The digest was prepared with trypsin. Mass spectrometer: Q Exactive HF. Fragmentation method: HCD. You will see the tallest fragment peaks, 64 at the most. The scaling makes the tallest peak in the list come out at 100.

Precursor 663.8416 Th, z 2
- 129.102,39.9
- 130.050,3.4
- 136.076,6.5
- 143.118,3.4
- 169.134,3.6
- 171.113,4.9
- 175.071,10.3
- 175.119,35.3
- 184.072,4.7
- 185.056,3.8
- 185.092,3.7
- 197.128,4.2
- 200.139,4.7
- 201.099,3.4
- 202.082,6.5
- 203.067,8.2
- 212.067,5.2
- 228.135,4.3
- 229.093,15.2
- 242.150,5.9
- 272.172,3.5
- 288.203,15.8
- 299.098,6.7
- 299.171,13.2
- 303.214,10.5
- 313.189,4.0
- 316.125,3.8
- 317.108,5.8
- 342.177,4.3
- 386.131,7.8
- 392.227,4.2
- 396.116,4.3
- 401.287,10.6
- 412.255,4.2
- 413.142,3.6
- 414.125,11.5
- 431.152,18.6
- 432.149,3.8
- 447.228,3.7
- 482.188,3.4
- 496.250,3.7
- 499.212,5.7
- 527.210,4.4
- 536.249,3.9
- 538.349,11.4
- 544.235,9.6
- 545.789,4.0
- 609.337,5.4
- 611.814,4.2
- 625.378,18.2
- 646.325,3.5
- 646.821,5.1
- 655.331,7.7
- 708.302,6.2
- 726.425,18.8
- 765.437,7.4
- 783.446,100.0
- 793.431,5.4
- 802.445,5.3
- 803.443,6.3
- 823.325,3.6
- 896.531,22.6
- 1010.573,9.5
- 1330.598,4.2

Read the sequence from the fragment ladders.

Precursor: m/z 663.8416; charge: 2+; neutral mass: 1325.669 Da.

Stepping through the y ions from the C-terminus, beginning from water plus a proton (19.018):
y1 175.119: +156.101 = R
y2 288.203: +113.084 = L/I
y3 401.287: +113.084 = L/I
y4 538.349: +137.062 = H
y5 625.378: +87.029 = S
y6 726.425: +101.047 = T
y7 783.446: +57.021 = G
y8 896.531: +113.085 = L/I
y9 1010.573: +114.042 = N
Difference between MH+ and the last y ion: 316.10 = a gap, not read here

Starting from a proton (1.007), the b series reads from the N-terminus:
b2 203.067: +202.060 = a gap that could be A + M, or C + V, or D + S
b3 317.108: +114.041 = N
b4 431.152: +114.044 = N
b5 544.235: +113.083 = L/I

So far the sequence reads [202.060 Da]NNLGTSHLLR, with masses in place of the unread parts. Any L could be I.

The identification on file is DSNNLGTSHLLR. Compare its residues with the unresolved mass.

202.060: DS, 202.059 by calculation
Peptide mass: 1325.669 Da (calculated).

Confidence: 99%
Annotation:
* 175.119 = y1 +R
* 288.203 = y2 +L
* 401.287 = y3 +L
* 538.349 = y4 +H
* 625.378 = y5 +S
* 726.425 = y6 +T
* 783.446 = y7 +G
* 392.227 = y7++
* 896.531 = y8 +L
* 1010.573 = y9 +N
* 203.067 = b2 +DS
* 317.108 = b3 +N
* 431.152 = b4 +N
* 544.235 = b5 +L
* 765.437 = y7-H2O
* 185.056 = b2-H2O
* 299.098 = b3-H2O
* 413.142 = b4-H2O
* 414.125 = b4-NH3
* 527.210 = b5-NH3
* 175.071 = a2
* 655.331 = parent-NH3++
* 143.118 = int(LG-CO)
* 171.113 = int(LG)
* 184.072 = int(SN-H2O)
* 200.139 = int(NL-CO)
* 201.099 = int(NN-CO)
* 202.082 = int(SN)
* 228.135 = int(NL)
* 229.093 = int(NN)
* 316.125 = int(SNN)
* 342.177 = int(NNL)